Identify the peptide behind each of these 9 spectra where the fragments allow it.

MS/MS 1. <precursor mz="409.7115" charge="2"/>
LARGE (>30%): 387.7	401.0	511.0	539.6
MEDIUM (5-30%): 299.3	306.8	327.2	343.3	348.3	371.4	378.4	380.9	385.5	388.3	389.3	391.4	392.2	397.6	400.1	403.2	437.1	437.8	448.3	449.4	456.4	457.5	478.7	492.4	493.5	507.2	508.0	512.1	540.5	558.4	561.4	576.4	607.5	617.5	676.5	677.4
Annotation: 448.3 y3, 561.4 y4, 676.5 y5, 371.4 b4, 343.3 a4, 401.0 parent-H2O²⁺, 449.4 y3 iso1, 677.4 y5 iso1
Call: AADLWSR (prob. 0.90)

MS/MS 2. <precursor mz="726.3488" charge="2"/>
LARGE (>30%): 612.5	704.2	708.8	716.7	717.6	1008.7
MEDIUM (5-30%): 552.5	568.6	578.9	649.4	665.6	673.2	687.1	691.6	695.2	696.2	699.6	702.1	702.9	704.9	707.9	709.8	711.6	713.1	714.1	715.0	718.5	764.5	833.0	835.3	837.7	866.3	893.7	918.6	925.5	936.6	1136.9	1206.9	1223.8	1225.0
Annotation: 552.5 y4, 665.6 y5, 893.7 y7, 1008.7 y8, 1136.9 y9, 1223.8 y10, 612.5 y10²⁺, 717.6 parent-H2O²⁺, 1225.0 y10 iso1
Call: DLSQDDILEFEK (prob. 0.99)

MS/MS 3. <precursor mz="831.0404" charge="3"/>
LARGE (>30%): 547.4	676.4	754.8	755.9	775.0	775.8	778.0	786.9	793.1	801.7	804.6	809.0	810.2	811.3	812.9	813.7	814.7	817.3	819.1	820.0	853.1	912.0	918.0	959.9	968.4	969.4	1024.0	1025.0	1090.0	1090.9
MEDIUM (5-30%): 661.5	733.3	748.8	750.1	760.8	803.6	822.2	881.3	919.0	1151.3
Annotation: 547.4 y5, 775.0 y13²⁺, 968.4 y17²⁺, 760.8 y20³⁺, 676.4 b12²⁺
Call: DPTDQTGIDNFM[Oxidation]VHELDGTQNK (prob. 0.60)

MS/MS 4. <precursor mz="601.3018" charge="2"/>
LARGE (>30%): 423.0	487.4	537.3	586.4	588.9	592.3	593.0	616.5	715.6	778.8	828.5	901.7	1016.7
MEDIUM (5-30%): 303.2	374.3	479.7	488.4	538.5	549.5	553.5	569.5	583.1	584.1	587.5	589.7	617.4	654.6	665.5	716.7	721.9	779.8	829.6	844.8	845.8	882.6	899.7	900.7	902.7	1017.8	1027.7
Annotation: 303.2 y2, 374.3 y3, 616.5 y5, 715.6 y6, 901.7 y7, 1016.7 y8, 487.4 b4, 586.4 b5, 828.5 b7, 899.7 b8, 1027.7 b9, 882.6 b8-NH3, 592.3 parent-H2O²⁺, 488.4 b4 iso1, 587.5 b5 iso1, 617.4 y5 iso1, 716.7 y6 iso1, 829.6 b7 iso1, 900.7 b8 iso1, 902.7 y7 iso1, 1017.8 y8 iso1
Call: NADWVEIAQR (prob. 0.99)

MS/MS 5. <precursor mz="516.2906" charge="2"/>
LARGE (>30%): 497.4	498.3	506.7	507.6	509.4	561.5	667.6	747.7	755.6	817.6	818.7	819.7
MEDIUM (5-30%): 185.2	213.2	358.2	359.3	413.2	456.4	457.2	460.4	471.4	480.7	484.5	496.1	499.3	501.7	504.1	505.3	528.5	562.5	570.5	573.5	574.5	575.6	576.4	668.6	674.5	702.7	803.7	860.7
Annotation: 561.5 y5, 674.5 y6, 803.7 y7, 358.2 b3, 471.4 b4, 456.4 y4-H2O, 507.6 parent-H2O²⁺, 562.5 y5 iso1
Call: LDEISSVLR (prob. 0.90)

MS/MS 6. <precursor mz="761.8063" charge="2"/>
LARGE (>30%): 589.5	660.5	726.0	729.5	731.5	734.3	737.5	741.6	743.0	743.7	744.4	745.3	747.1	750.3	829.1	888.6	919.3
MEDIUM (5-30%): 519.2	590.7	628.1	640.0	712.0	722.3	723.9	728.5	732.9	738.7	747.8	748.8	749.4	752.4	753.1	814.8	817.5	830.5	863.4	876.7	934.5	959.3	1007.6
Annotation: 589.5 y5, 660.5 y6, 876.7 y8, 863.4 b8, 934.5 b9, 753.1 parent-H2O²⁺, 590.7 y5 iso1
Call: GTDEEDESAPSEEK (prob. 0.90)

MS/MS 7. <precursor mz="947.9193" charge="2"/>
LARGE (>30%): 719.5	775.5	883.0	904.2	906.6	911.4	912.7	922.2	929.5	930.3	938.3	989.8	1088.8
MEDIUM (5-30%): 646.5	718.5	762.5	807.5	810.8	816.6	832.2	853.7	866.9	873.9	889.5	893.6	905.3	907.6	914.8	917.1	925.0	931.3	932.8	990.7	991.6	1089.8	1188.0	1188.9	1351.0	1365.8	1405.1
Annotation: 646.5 y5, 775.5 y6, 989.8 y8, 1088.8 y9, 1351.0 y11, 807.5 b7, 906.6 b8, 907.6 b8 iso1, 990.7 y8 iso1, 1089.8 y9 iso1
Call: GDDQEYVVDVEDLNER (prob. 0.90)

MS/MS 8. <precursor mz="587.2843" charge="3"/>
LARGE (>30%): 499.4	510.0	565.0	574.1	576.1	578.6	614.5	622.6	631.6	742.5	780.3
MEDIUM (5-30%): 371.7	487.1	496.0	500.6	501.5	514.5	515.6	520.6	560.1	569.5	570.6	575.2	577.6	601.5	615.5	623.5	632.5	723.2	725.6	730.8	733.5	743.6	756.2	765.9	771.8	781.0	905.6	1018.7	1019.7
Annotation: 499.4 y4, 614.5 y5, 742.5 y6, 514.5 y9²⁺, 733.5 b6, 905.6 b8, 1018.7 b9, 510.0 b9²⁺, 574.1 b10²⁺, 631.6 b11²⁺, 725.6 y6-NH3, 565.0 b10-H2O²⁺, 622.6 b11-H2O²⁺, 615.5 y5 iso1, 743.6 y6 iso1, 1019.7 b9 iso1
Call: FGHYEVDGLQDPLNR (prob. 0.90)

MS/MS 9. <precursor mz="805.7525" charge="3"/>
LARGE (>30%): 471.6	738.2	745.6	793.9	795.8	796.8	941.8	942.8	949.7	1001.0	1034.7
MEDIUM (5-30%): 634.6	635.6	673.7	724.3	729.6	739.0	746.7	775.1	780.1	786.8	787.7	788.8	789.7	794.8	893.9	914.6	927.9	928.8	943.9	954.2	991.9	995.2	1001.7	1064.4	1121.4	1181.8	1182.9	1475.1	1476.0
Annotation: 745.6 y6, 941.8 y8, 471.6 y8²⁺, 673.7 b13²⁺, 1475.1 b14, 738.2 b14²⁺, 786.8 b15²⁺, 893.9 b17²⁺, 1001.0 b19²⁺, 1121.4 b21²⁺, 991.9 b19-H2O²⁺, 746.7 y6 iso1, 942.8 y8 iso1, 1476.0 b14 iso1
Call: KPVLIAESYGGDDEPVDTILQR (prob. 0.90)

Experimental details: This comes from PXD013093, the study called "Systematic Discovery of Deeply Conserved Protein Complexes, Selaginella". Sample species: Selaginella moellendorffii. Digestion of the proteins employed trypsin. Instrument = Orbitrap Fusion Lumos. Low-resolution MS/MS; allow 0.5 m/z on fragment masses.